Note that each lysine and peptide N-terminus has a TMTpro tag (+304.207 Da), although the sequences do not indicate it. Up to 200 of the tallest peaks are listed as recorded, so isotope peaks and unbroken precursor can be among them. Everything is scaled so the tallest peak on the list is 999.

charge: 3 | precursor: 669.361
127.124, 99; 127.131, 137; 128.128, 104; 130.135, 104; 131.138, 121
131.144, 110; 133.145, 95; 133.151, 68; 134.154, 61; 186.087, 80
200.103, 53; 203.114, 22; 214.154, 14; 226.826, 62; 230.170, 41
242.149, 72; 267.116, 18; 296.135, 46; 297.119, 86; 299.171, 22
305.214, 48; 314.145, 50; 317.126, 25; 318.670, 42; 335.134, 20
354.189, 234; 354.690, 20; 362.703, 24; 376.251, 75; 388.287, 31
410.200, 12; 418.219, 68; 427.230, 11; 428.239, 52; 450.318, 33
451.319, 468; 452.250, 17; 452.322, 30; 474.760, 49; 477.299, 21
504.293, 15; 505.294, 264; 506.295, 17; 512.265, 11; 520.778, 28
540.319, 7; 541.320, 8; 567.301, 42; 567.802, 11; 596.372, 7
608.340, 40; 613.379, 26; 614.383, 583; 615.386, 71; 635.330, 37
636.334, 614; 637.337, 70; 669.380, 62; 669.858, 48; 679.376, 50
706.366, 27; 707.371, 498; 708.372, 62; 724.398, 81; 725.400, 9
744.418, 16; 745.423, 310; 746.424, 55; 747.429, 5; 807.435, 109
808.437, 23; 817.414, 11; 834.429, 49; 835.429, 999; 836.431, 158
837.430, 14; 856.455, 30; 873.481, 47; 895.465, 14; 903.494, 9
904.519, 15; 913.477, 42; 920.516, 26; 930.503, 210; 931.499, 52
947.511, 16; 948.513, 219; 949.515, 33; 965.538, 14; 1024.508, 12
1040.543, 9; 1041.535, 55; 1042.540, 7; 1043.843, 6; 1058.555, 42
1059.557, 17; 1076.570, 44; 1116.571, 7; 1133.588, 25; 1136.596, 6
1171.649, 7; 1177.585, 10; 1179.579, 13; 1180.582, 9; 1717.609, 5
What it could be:
  AEMAQIQGQMYK 0.50
  AEMAQLQGQMYK 0.50
Leucine and isoleucine cannot be told apart here.
Peaks accounted for for the leading candidate: 451.319: y1; 614.383: y2; 745.423: y3; 873.481: y4; 930.503: y5; 1058.555: y6; 1171.649: y7; 376.251: b1; 505.294: b2; 636.334: b3; 707.371: b4; 835.429: b5; 948.513: b6; 1076.570: b7; 1133.588: b8; 596.372: y2-H2O; 856.455: y4-NH3; 913.477: y5-NH3; 1041.535: y6-NH3; 817.414: b5-H2O; 1116.571: b8-NH3; 477.299: a2; 608.340: a3; 679.376: a4; 807.435: a5; 920.516: a6; 186.087: int(QG); 200.103: int(AQ); 214.154: int(QI-CO); 242.149: int(QI); 299.171: int(IQG); 314.145: int(QGQ); 317.126: int(GQM); 427.230: int(QIQG); 305.214: cleaved tag; 127.124: reporter; 127.131: reporter; 128.128: reporter; 130.135: reporter; 131.138: reporter; 131.144: reporter; 133.145: reporter; 133.151: reporter; 134.154: reporter; 452.322: y1 isotope; 506.295: b2 isotope; 615.386: y2 isotope; 637.337: b3 isotope; 708.372: b4 isotope; 746.424: y3 isotope; 747.429: y3 2nd isotope; 808.437: a5 isotope; 836.431: b5 isotope; 837.430: b5 2nd isotope; 931.499: y5 isotope; 949.515: b6 isotope; 1042.540: y6-NH3 isotope; 1059.557: y6 isotope

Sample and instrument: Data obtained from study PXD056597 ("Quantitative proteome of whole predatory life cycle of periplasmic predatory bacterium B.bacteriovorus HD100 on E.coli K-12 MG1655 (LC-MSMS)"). Source species: Bdellovibrio bacteriovorus HD100. Recorded for this sample: strain: HD100 and K-12 MG1655; material: cell pellet; genotype: wild type; medium: Ca/HEPES buffer. The protease used was trypsin. These spectra were measured on Orbitrap Fusion Lumos.